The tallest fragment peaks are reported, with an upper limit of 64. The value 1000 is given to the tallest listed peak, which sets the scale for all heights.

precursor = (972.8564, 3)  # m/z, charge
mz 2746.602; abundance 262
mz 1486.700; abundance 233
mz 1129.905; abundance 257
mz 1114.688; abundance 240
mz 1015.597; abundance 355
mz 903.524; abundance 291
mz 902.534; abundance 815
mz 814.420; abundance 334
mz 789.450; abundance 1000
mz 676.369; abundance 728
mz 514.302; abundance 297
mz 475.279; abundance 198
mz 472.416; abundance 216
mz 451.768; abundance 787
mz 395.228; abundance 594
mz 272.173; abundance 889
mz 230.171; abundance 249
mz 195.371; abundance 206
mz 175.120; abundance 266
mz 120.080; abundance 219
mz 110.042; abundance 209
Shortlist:
1) (tmtpro)-AGQDLLLVTSEAC(cam)VLLDGQDLEPR	very likely, 90%
Mods: a TMTpro tag on the N-terminus and carbamidomethylation on C13
Error: +8.2 ppm
Intensity explained: 53%
Bond coverage: 8 of 23
From protein: Protein FAM234A (Fam234a, Q8C0Z1)
Taxon: Mus musculus
Neutral mass: 2915.547 Da
Marked peaks:
y1 175.12
y2 272.17
y4 514.30
y7 814.42
b4 676.37
b5 789.45
b6 902.53
b8 1114.69

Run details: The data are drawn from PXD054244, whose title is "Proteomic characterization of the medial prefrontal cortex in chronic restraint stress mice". The sample was sourced from Mus musculus. Medial prefrontal cortex lysed in SDS buffer with protease inhibitors, reduced with DTT, alkylated with iodoacetamide, acetone precipitated, digested, TMT labelled; LC-MS/MS on Orbitrap Fusion Lumos. Conditions of this sample: material: medial prefrontal cortex. Digestion of the proteins employed trypsin. The spectra were recorded on Orbitrap Fusion Lumos.